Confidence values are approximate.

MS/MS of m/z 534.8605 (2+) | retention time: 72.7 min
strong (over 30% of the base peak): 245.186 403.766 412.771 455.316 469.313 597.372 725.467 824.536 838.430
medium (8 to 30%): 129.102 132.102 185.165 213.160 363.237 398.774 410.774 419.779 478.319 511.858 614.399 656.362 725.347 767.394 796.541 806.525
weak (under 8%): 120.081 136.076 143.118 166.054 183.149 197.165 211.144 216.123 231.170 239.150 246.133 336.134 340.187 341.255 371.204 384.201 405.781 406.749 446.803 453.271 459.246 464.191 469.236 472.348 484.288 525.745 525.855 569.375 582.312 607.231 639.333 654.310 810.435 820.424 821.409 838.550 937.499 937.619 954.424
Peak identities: 132.102 -> y(1) | 245.186 -> y(2) | 472.348 -> y(4) | 371.204 -> b(3) | 484.288 -> b(4) | 597.372 -> b(5) | 725.467 -> b(6) | 363.237 -> b(6)^2 | 824.536 -> b(7) | 412.771 -> b(7)^2 | 937.619 -> b(8) | 469.313 -> b(8)^2 | 239.150 -> b(2)-NH3 | 806.525 -> b(7)-H2O | 403.766 -> b(7)-H2O^2 | 569.375 -> a(5) | 796.541 -> a(7) | 525.855 -> p-H2O^2 | 185.165 -> VI-CO internal | 213.160 -> VI internal | 341.255 -> LKV internal
Suggested sequence: VRDLLKVIL [99%]
Modifications: none | Molecular formula: C50H93N13O12 | Calculated monoisotopic mass: 1067.7067 Da | Intensity explained: 60% | Order taken from the database: V1-D3

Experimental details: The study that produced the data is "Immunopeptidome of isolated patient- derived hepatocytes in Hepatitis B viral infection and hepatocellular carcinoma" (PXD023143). Taxon: Homo sapiens. The sample: extract: HLA-I bound peptides (immunoprecipitation). No protease was added before measurement. The spectra come from Orbitrap Fusion Lumos, and fragmentation was by HCD.